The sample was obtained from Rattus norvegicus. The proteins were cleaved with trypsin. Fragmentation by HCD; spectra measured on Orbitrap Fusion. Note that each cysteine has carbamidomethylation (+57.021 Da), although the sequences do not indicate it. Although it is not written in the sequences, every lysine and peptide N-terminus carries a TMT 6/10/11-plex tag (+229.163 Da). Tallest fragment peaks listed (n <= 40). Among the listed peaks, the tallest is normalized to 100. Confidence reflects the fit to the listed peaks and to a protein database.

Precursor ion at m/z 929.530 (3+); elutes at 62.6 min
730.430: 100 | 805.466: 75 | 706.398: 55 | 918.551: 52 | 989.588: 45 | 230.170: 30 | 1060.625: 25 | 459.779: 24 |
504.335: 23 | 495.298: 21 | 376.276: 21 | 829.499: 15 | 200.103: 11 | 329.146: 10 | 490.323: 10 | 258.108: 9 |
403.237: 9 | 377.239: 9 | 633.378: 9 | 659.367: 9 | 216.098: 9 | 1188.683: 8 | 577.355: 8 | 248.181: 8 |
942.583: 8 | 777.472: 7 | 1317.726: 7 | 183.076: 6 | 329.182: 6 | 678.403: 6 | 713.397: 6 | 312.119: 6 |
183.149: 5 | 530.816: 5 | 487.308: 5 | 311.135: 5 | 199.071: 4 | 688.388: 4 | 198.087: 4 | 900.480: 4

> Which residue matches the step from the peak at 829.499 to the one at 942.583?
The difference is 113.084, which corresponds to leucine or isoleucine (L/I), residue mass 113.084.

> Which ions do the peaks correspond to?
376.28	y1
504.34	y2
633.38	y3
730.43	y4
829.50	y5
942.58	y6
377.24	b1
490.32	b2
577.36	b3
706.40	b4
805.47	b5
918.55	b6
989.59	b7
1060.63	b8
1188.68	b9
1317.73	b10
487.31	y2-17
713.40	y4-17
688.39	b4-18
678.40	a4
777.47	a5
198.09	int QS-18
200.10	int AQ
216.10	int QS
258.11	int QE
311.14	int AQE-18
329.15	int AQE
329.18	int SQL
230.17	tag ion

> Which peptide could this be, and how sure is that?
FLSEVLAAQEAQSQLLVPEQK
Confidence: 99%

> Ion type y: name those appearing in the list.
y1, y2, y3, y4, y5 and y6.

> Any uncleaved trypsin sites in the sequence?
There are none.